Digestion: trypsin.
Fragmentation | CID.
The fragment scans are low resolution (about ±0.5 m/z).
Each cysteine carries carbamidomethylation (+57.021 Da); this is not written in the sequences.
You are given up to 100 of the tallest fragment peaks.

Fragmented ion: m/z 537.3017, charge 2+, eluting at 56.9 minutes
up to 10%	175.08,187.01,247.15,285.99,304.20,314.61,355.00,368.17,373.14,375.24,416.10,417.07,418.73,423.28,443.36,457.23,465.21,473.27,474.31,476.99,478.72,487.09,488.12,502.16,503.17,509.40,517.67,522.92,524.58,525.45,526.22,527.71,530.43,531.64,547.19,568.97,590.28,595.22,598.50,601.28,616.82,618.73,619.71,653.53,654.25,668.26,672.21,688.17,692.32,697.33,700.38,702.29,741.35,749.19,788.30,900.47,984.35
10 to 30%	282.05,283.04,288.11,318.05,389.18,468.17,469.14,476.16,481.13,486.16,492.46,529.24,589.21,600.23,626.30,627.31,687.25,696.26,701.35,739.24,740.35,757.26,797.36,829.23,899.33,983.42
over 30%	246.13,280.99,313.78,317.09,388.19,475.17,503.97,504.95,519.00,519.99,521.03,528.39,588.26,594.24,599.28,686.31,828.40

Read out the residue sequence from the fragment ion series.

Precursor m/z = 537.3017, charge = 2+, neutral mass = 1072.589 Da.

y ladder as read from the C-terminus, with water plus a proton (19.018) as the base:
y1 175.08: +156.06 = R
y2 246.13: +71.05 = A
y3 317.09: +70.96 = A
y4 388.19: +71.10 = A
y5 475.17: +86.98 = S
y6 588.26: +113.09 = L/I
y7 701.35: +113.09 = L/I
y8 788.30: +86.95 = S
End of the y ladder to MH+: 285.30 = a mass that would fit E + R, or V + W

From a start of one proton (1.007), the b ions read from the N-terminal end:
b ion 285.99: +284.98 = a mass that would fit E + R, or V + W
b ion 373.14: +87.15 = S
b ion 486.16: +113.02 = L/I
b ion 599.28: +113.12 = L/I
b ion 686.31: +87.03 = S
b ion 757.26: +70.95 = A
b ion 828.40: +71.14 = A
b ion 899.33: +70.93 = A
Last b -> MH+ - H2O (whole peptide): 156.26 = R

The steps fix {284.98}SLLSAAAR, where a mass stands for residues that they leave open. Mass does not tell L from I, so L stands for either.

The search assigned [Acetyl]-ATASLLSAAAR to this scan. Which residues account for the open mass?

284.98 = [Acetyl]-ATA (calculated 285.132)
Total: 1072.588 Da calculated, 1072.589 Da from the precursor.

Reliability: 99%
Assignments:
528.39	parent-H2O++
475.17	y5+
599.28	b6+
388.19	y4+
588.26	y6+
317.09	y3+
686.31	b7+
246.13	y2+
828.40	b9+
468.17	b5-H2O+
600.23	b6+ 13C
829.23	b9+ 13C
757.26	b8+
486.16	b5+
589.21	y6+ 13C
476.16	y5+ 13C
899.33	b10+
687.25	b7+ 13C
701.35	y7+
469.14	b5-H2O+ 13C
788.30	y8+
487.09	b5+ 13C
457.23	y5-H2O+
175.08	y1+
900.47	b10+ 13C
285.99	b3+
373.14	b4+
702.29	y7+ 13C
187.01	a2+
668.26	b7-H2O+